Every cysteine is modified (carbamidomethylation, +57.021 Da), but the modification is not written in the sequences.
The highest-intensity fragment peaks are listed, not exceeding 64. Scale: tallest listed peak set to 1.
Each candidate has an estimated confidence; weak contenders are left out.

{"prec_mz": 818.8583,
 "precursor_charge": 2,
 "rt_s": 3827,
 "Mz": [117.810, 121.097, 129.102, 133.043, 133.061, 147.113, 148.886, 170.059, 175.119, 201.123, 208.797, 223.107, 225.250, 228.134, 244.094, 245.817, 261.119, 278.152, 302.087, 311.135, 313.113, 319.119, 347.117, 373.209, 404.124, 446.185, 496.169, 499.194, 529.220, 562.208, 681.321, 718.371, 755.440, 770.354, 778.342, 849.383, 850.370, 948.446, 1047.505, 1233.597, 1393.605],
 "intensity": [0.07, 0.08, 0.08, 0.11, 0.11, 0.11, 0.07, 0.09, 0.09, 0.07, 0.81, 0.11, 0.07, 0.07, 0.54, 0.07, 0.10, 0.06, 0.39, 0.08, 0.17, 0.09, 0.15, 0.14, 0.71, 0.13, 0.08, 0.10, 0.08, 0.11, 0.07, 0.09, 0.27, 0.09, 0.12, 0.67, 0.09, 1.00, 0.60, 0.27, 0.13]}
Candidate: DQCWVVAENQEMK
Probability: 0.99
Other candidates: n/a
Modified residues: only the fixed ones
Calculated mass: 1635.7021 Da
Intensity explained: 56%
Backbone bonds with an ion: 8 of 12
Interpreted peaks: y1 at 147.113 | y2 at 278.152 | y6 at 778.342 | y7 at 849.383 | y8 at 948.446 | y9 at 1047.505 | y10 at 1233.597 | y11 at 1393.605 | b2 at 244.094 | b3 at 404.124 | y1-H2O at 129.102 | internal CW at 347.117 | internal CWV at 446.185 | imm. C(cam) at 133.043

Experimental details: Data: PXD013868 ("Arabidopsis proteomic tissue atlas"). Species: Arabidopsis thaliana. Experimental condition: strain: Columbia-0; genotype: wild type. Proteins were digested with trypsin. Fragmentation was carried out by HCD, with Q Exactive HF as the instrument.